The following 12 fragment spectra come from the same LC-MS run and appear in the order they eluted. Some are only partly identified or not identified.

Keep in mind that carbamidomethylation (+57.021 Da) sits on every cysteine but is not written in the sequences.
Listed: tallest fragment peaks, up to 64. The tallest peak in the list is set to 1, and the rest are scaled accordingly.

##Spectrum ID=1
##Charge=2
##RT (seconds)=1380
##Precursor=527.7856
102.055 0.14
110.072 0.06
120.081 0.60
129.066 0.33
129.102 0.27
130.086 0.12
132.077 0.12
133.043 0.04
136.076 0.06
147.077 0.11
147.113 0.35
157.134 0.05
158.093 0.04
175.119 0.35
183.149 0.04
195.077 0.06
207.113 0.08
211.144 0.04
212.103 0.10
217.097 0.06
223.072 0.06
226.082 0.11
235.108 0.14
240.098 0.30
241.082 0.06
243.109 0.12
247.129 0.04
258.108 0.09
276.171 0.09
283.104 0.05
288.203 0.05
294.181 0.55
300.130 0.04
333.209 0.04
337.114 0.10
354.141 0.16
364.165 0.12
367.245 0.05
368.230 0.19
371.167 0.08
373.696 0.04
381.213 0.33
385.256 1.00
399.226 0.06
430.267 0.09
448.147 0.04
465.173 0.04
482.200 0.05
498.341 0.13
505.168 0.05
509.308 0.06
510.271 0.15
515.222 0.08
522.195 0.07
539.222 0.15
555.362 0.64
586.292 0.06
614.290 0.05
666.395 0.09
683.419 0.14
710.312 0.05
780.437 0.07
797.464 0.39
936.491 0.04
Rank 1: EQNQGLPLR
Confidence: 99%
Fragment ions:
102.055: a1
158.093: y1-NH3
175.119: y1
183.149: internal LP-CO
211.144: internal LP
240.098: b2-H2O
241.082: b2-NH3
243.109: internal QN
258.108: b2
288.203: y2
300.130: internal NQG
354.141: b3-H2O
367.245: y3-H2O
368.230: y3-NH3
371.167: internal QNQ
385.256: y3
482.200: b4-H2O
498.341: y4
539.222: b5-H2O
555.362: y5
666.395: y6-NH3
683.419: y6
780.437: y7-NH3
797.464: y7

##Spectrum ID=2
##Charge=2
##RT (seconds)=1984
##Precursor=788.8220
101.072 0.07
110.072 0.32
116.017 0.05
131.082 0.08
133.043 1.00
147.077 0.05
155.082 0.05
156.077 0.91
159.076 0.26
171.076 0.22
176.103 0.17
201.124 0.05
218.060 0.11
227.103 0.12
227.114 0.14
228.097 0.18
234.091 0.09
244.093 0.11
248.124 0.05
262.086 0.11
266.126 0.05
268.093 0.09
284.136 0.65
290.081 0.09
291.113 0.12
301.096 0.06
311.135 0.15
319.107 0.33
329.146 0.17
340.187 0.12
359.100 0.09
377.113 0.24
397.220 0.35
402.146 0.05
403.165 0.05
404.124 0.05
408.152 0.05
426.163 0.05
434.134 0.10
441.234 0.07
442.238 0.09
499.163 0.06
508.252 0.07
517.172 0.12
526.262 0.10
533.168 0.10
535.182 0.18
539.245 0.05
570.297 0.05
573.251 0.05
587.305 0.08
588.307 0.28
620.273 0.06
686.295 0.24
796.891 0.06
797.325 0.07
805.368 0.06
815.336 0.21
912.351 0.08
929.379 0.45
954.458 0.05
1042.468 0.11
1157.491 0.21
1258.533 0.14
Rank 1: TGCTDINECEIGAH
Confidence: 99%
Fragment ions:
110.072: Imm-H
131.082: a2
133.043: Imm-C(cam)
156.077: y1
159.076: b2
218.060: internal GC
227.114: y2
234.091: internal CT-CO
244.093: internal NE
262.086: internal CT
266.126: y3-H2O
284.136: y3
290.081: internal EC
291.113: a3
301.096: b3-H2O
319.107: b3
359.100: internal CTD-H2O
377.113: internal CTD
397.220: y4
402.146: b4-H2O
403.165: internal CEI
404.124: internal NEC
434.134: internal GCTD
508.252: y5-H2O
517.172: b5-H2O
526.262: y5
533.168: internal NECE
535.182: b5
686.295: y6
797.325: y7-H2O
815.336: y7
912.351: y8-NH3
929.379: y8
1042.468: y9
1157.491: y10
1258.533: y11

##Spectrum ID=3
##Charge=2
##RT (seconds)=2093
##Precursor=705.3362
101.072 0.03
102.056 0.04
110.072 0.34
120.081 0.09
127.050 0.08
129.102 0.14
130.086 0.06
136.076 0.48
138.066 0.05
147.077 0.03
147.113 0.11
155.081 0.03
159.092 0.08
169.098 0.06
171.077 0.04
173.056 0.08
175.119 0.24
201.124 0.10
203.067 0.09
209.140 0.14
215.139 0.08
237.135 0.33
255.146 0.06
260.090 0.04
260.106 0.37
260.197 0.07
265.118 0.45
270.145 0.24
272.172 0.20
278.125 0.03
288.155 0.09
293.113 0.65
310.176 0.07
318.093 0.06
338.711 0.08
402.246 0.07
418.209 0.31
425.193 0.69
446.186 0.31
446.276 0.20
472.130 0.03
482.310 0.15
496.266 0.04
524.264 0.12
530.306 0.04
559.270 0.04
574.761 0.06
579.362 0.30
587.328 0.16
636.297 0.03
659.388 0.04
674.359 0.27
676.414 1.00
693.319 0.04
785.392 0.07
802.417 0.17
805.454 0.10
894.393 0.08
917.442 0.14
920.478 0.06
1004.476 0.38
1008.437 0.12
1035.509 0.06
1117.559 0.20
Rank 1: YEISDQSGGAGGLR
Confidence: 99%
Fragment ions:
101.072: Imm-Q
102.056: Imm-E
136.076: Imm-Y
175.119: y1
265.118: a2
293.113: b2
402.246: y4
530.306: y6
587.328: y7
674.359: y8
785.392: y9-NH3
802.417: y9
917.442: y10
1004.476: y11
1008.437: b10
1117.559: y12

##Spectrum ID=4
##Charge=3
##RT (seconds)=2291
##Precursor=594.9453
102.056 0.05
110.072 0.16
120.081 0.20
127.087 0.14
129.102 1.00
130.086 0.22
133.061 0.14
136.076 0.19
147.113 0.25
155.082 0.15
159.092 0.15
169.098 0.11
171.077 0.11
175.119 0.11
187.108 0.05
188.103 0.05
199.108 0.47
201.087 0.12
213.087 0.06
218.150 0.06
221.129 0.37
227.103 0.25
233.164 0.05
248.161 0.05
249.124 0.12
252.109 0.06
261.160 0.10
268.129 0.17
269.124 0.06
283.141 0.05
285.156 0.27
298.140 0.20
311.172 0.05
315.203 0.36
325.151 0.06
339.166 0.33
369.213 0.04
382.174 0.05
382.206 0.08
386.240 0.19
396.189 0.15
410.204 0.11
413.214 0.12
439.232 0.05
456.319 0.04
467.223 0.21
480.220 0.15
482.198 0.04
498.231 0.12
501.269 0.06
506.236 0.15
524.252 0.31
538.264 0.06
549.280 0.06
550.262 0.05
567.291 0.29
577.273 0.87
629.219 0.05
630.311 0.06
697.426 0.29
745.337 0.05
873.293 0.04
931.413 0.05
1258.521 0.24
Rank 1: PEAVKPDDWDEDAPAK
Confidence: 99%
Fragment ions:
102.056: Imm-E
129.102: y1-H2O
130.086: y1-NH3
147.113: y1
159.092: Imm-W
199.108: a2
218.150: y2
227.103: b2
298.140: b3
315.203: y3
369.213: y4-NH3
386.240: y4
501.269: y5
629.219: internal PDDWD
630.311: y6
745.337: y7
931.413: y8
1258.521: y11

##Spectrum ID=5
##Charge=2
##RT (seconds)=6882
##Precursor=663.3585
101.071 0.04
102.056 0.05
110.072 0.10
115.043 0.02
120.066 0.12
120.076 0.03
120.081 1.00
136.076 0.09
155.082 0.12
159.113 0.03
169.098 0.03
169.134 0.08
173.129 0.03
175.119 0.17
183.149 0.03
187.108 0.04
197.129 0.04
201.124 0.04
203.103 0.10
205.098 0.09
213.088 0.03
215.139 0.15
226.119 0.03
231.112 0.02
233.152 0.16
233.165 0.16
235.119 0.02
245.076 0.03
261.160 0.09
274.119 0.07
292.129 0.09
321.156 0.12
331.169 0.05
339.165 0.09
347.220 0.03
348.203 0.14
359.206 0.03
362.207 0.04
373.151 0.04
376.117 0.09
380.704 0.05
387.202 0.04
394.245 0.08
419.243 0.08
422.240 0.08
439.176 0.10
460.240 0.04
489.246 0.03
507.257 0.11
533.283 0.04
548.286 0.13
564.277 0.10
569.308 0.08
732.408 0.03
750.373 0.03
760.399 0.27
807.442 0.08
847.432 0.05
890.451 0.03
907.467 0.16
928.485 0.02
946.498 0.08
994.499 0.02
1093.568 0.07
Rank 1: VSPGPSPAGPVFLT
Confidence: 90%
Fragment ions:
102.056: y1-H2O
120.066: y1
120.081: Imm-F
159.113: a2
169.098: b2-H2O
187.108: b2
215.139: y2-H2O
226.119: internal PAG
233.152: y2
339.165: internal SPGP
362.207: y3-H2O
422.240: internal PAGPV
507.257: b6-H2O
569.308: internal PAGPVF
750.373: b9
847.432: b10
928.485: b11-H2O
946.498: b11
1093.568: b12

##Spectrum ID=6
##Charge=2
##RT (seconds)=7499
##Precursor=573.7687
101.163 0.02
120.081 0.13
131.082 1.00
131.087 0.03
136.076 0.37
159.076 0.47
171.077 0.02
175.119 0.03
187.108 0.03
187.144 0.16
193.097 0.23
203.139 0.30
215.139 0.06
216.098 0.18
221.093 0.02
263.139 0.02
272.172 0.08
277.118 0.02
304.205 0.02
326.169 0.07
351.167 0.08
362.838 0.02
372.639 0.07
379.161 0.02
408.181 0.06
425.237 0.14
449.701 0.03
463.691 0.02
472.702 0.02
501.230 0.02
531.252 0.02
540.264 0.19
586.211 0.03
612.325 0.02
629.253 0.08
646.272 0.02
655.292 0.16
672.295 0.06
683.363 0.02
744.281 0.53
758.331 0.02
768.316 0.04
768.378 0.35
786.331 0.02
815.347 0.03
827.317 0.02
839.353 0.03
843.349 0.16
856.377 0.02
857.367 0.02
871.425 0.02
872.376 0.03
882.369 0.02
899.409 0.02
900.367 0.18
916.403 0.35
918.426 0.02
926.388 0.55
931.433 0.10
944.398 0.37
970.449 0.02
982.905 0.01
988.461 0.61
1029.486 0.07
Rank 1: none found

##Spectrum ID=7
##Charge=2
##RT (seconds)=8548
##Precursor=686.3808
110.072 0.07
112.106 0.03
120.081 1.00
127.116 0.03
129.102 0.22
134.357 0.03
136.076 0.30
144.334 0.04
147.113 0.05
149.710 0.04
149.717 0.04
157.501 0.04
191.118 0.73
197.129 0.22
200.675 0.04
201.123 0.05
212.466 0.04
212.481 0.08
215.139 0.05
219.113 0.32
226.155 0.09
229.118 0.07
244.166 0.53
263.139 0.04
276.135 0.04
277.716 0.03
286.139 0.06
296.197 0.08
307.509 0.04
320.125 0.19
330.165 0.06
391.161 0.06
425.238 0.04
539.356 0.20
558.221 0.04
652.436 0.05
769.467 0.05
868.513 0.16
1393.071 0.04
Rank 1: AFGDLTDLPVVPK
Confidence: 99%
Fragment ions:
120.081: Imm-F
129.102: y1-H2O
147.113: y1
191.118: a2
197.129: internal PV
201.123: internal DL-CO
215.139: internal LT
219.113: b2
226.155: y2-H2O
229.118: internal DL
244.166: y2
276.135: b3
286.139: internal GDL
296.197: internal PVV
320.125: internal FGD
330.165: internal DLT
391.161: b4
425.238: internal DLPV
539.356: y5
652.436: y6
868.513: y8

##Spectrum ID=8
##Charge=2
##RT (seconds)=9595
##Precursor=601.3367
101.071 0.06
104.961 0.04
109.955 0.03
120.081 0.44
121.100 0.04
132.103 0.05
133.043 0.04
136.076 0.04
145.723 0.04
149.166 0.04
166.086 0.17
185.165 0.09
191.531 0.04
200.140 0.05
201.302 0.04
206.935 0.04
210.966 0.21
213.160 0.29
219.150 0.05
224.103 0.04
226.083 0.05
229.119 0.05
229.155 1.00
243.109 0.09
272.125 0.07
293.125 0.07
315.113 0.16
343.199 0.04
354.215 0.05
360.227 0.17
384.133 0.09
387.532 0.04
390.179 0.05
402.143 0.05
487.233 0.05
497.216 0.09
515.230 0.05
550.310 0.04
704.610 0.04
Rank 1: IVFVPGCSIPL
Confidence: 40%
Fragment ions:
120.081: Imm-F
132.103: y1
133.043: Imm-C(cam)
185.165: a2
213.160: b2
229.155: y2
315.113: internal PGC
360.227: b3
402.143: internal PGCS
515.230: internal PGCSI

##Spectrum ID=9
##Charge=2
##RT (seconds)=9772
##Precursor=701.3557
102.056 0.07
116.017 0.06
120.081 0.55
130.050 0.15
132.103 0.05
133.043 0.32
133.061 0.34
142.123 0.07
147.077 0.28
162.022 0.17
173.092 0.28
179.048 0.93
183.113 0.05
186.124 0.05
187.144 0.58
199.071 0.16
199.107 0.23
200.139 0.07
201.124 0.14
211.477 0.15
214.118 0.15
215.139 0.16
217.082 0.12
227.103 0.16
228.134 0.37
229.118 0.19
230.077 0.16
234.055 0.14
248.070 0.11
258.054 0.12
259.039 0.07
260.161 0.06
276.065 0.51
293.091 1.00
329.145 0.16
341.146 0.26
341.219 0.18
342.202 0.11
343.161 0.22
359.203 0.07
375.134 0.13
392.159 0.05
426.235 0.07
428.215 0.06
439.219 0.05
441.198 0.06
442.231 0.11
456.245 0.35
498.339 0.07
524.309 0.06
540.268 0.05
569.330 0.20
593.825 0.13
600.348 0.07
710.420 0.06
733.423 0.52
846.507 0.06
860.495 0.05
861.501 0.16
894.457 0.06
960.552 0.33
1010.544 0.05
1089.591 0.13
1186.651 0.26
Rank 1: LDINLLDNVVNC
Confidence: 99%
Fragment ions:
133.043: Imm-C(cam)
179.048: y1
201.124: a2
229.118: b2
276.065: y2-NH3
293.091: y2
329.145: internal DNV
341.219: internal INL
342.202: b3
343.161: internal DIN
375.134: y3-NH3
392.159: y3
428.215: internal DNVV
439.219: b4-NH3
442.231: internal LDNV
456.245: b4
569.330: b5
894.457: b8-NH3
1010.544: b9

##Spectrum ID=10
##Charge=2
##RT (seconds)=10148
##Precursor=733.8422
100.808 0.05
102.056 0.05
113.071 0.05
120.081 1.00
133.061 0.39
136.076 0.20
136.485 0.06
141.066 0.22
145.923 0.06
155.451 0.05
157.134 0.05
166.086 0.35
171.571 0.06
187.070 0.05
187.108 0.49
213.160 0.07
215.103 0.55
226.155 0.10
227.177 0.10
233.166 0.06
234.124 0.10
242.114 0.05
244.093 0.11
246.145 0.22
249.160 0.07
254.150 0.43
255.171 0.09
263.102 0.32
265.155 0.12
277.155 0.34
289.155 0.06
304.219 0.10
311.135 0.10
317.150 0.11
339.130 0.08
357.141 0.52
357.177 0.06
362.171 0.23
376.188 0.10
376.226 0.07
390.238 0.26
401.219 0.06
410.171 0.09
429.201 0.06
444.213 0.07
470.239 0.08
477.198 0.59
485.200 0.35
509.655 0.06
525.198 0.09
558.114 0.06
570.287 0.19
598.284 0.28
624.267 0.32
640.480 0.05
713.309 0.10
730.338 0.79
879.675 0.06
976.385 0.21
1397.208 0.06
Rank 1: DVFDFIPGSDQLN
Confidence: 99%
Fragment ions:
120.081: Imm-F
133.061: y1
187.108: a2
215.103: b2
242.114: internal PGS
244.093: internal DQ
246.145: y2
263.102: internal FD
357.141: internal PGSD
357.177: y3-NH3
362.171: b3
376.188: internal DFI
410.171: internal FDF
477.198: b4
485.200: internal PGSDQ
598.284: internal PGSDQL
624.267: b5
713.309: y7-NH3
730.338: y7

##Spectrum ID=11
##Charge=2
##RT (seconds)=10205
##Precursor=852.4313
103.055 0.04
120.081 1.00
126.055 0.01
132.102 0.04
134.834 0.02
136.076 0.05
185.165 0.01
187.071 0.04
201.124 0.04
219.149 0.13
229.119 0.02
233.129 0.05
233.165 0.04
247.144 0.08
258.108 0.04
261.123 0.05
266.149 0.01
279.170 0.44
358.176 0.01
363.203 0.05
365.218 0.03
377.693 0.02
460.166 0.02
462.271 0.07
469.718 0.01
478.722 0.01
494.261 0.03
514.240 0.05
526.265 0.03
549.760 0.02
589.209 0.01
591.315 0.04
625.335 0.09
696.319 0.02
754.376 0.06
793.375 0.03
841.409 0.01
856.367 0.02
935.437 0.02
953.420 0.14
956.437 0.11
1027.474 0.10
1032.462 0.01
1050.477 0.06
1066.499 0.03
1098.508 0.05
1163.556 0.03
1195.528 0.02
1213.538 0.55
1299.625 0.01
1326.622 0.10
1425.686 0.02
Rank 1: YPPPAVESDAADIVFL
Confidence: 95%
Fragment ions:
120.081: Imm-F
132.102: y1
136.076: Imm-Y
187.071: internal DA
201.124: internal VE-CO
219.149: internal VF-CO
229.119: internal VE
233.129: a2
247.144: internal VF
258.108: internal DAA
261.123: b2
266.149: internal PPA
279.170: y2
358.176: b3
363.203: internal PPPA
365.218: internal PPAV
462.271: internal PPPAV
494.261: internal PPAVE
526.265: b5
591.315: internal PPPAVE
625.335: b6
754.376: b7
841.409: b8
956.437: b9
1027.474: b10
1098.508: b11
1195.528: b12-H2O
1213.538: b12
1326.622: b13
1425.686: b14

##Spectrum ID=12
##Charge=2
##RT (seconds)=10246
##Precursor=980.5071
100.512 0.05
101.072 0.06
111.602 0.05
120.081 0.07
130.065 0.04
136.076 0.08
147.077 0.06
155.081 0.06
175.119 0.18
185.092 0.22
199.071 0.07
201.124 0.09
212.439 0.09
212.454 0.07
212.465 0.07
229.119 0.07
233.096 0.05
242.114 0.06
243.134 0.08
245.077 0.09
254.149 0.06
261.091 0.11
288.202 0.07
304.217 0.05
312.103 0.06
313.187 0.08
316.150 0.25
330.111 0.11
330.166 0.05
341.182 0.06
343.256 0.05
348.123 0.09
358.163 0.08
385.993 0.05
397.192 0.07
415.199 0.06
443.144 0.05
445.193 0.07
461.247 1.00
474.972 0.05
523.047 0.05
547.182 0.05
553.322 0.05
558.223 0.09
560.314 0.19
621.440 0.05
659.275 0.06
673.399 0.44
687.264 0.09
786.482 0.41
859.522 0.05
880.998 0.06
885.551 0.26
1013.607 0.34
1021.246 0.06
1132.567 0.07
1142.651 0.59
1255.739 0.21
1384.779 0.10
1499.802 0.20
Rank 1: EMSLDEIEQVILVGGATR
Confidence: 99%
Fragment ions:
101.072: Imm-Q
175.119: y1
201.124: internal SL
229.119: internal LD
233.096: a2
243.134: internal EI
245.077: internal DE
261.091: b2
316.150: internal SLD
330.111: b3-H2O
348.123: b3
358.163: internal LDE
445.193: internal SLDE
461.247: y5
558.223: b5-H2O
560.314: y6
673.399: y7
687.264: b6-H2O
786.482: y8
885.551: y9
1013.607: y10
1142.651: y11
1255.739: y12
1384.779: y13
1499.802: y14

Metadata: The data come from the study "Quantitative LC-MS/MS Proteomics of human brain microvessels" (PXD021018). Biological source: Homo sapiens. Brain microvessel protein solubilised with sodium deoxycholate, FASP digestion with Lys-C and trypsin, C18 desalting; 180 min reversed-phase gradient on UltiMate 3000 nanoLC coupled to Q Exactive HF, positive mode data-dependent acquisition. Sample conditions: material: brain microvessels; extract: tryptic peptides (FASP). Peptides were produced with trypsin as the protease. These are HCD spectra acquired on Q Exactive HF.